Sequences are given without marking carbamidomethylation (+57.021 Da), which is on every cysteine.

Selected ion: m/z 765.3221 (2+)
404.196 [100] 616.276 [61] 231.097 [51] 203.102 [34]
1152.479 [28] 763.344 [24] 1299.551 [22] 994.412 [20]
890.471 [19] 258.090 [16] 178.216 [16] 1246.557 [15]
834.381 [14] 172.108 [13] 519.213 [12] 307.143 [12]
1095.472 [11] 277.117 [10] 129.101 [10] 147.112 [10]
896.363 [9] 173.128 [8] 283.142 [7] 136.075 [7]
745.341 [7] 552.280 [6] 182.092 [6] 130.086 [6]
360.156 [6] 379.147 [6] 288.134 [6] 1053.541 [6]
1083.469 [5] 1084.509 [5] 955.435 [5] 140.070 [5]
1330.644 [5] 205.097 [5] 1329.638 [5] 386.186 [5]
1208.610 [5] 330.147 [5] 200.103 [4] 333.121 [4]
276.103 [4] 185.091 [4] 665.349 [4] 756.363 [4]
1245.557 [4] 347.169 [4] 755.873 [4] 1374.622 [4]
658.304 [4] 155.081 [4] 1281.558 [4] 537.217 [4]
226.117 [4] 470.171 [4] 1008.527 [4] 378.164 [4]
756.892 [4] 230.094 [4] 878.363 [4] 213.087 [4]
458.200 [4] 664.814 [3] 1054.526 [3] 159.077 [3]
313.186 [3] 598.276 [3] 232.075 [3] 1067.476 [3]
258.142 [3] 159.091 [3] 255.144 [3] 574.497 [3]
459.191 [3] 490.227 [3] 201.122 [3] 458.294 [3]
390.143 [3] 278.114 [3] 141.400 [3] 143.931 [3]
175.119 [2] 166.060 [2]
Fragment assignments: 129.101: y1-H2O; 130.086: y1-NH3; 147.112: y1; 159.077: internal-GT; 203.102: a2; 205.097: internal-FG; 213.087: b2-H2O; 230.094: internal-PC-CO; 231.097: b2; 232.075: internal-CA; 258.090: internal-PC; 277.117: internal-EF; 307.143: y2; 333.121: internal-TCA; 360.156: b3-H2O; 378.164: b3; 386.186: y3-H2O; 390.143: internal-GTCA; 404.196: y3; 470.171: internal-PDPC; 616.276: y5; 745.341: y6-H2O; 763.344: y6; 834.381: y7; 896.363: b8-H2O; 994.412: y8; 1152.479: y10; 1299.551: y11
Proposed sequence: TEFGTCAFPDPCK (prob. 99%)
Mass error: -2.0 ppm | Backbone bonds with an ion: 9 of 12 | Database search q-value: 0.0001 | From protein: Retinoid isomerohydrolase (RPE65, Q16518) | Taxon: Homo sapiens | Precursor neutral mass: 1528.630 Da | Termini: one end was not made by the enzyme | Order taken from the database: T1-E2, G4-T5, P9-D10

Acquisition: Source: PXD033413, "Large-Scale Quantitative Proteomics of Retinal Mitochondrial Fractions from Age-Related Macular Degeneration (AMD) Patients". Organism: Homo sapiens. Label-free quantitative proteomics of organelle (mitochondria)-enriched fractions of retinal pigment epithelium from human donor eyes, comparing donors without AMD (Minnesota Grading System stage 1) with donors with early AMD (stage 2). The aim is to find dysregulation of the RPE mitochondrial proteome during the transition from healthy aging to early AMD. Sample details: material: retinal pigment epithelium, organelle-enriched fraction; clinical group: early AMD (Minnesota Grading System stage 2). The sample was digested using trypsin. Instrument: Orbitrap Fusion Lumos.